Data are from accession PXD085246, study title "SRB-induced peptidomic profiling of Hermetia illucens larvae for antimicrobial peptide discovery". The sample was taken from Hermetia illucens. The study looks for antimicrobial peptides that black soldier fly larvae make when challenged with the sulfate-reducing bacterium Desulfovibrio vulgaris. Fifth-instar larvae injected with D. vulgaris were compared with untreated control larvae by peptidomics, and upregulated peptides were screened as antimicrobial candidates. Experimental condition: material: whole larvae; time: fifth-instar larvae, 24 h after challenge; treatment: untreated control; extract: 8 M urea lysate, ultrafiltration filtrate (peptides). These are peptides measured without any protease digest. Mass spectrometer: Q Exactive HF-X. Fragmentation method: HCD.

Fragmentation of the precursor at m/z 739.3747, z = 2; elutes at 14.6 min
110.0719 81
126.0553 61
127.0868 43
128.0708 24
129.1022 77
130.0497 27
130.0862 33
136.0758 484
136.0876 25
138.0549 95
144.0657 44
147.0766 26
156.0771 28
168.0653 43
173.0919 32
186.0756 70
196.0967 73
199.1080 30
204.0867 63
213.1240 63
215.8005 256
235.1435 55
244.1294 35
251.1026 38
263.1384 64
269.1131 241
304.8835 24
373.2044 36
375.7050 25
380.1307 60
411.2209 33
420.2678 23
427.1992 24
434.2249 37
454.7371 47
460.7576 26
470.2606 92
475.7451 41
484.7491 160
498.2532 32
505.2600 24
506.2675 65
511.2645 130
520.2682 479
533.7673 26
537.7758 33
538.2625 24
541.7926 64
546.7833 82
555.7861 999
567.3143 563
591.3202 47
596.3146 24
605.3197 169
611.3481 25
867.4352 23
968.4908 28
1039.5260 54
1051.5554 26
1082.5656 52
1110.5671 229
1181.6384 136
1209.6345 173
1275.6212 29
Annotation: 269.1131 is y2+ +YS, 1051.5554 is y11+, 867.4352 is b9+, 434.2249 is b9++, 968.4908 is b10+ +T, 484.7491 is b10++, 1039.5260 is b11+ +A, 520.2682 is b11++, 1110.5671 is b12+ +A, 555.7861 is b12++, 1209.6345 is b13+ +V, 605.3197 is b13++, 251.1026 is y2-H2O+, 475.7451 is b10-H2O++, 511.2645 is b11-H2O++, 546.7833 is b12-H2O++, 596.3146 is b13-H2O++, 1082.5656 is a12+, 1181.6384 is a13+, 173.0919 is internal AT, 235.1435 is internal VY-CO, 244.1294 is internal ATA, 263.1384 is internal VY, 110.0719 is immonium H, 136.0758 is immonium Y
Peptide call: TTSHGRVGATAAVYS 99%
Calculated monoisotopic mass: 1476.7321 Da
Intensity explained: 62%
Measured neutral mass: 1476.735 Da
Order not shown by the fragments: T1-H4, G5-A9, Y14-S15